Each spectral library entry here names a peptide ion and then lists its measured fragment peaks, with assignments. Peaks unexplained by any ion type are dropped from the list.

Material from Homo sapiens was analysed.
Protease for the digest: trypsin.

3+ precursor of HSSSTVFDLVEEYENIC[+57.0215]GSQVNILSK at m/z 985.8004
347.226 81 y3
460.311 39 y4
500.201 18 b5
537.262 16 b10++
553.284 24 y10++
574.356 100 y5
581.266 10 b6-H2O
599.277 32 b6
601.783 15 b11++
666.308 20 b12++
673.425 50 y6
731.371 9 y13++
746.347 26 b7
801.478 10 y7
803.358 11 b14-H2O++
861.370 33 b8
888.514 46 y8
925.918 32 b16++
926.418 50 b16++ M+1
945.533 57 y9
974.451 31 b9
980.138 14 parent-NH3+++
1005.932 11 b17++
1073.522 45 b10
1105.562 62 y10
1106.568 80 y10 M+1
1191.519 19 b21++
1248.556 12 b22++
1305.089 34 b23++
1331.607 34 b12
1332.677 15 y12
1361.626 24 b24++
1494.672 9 b13
Posterior probability: 99%

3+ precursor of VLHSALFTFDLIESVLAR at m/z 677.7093
246.156 6 y2
350.221 6 b3
359.245 15 y3
394.239 14 y7++
437.247 9 b4
458.303 19 y4
490.275 6 b5-H2O
508.281 8 b5
511.220 5 int. FTFD
545.340 62 y5
566.289 20 b10++
613.823 10 b11-H2O++
621.367 23 b6
622.843 24 b11++
656.375 9 y6-H2O
657.357 7 y6-NH3
670.363 7 b12-H2O++
674.379 100 y6
705.887 7 y12++
768.429 14 b7
787.467 76 y7
851.471 7 b8-H2O
869.480 24 b8
900.547 10 y8
1131.576 35 b10
1226.660 6 b11-H2O
1244.664 19 b11
Posterior probability: 99%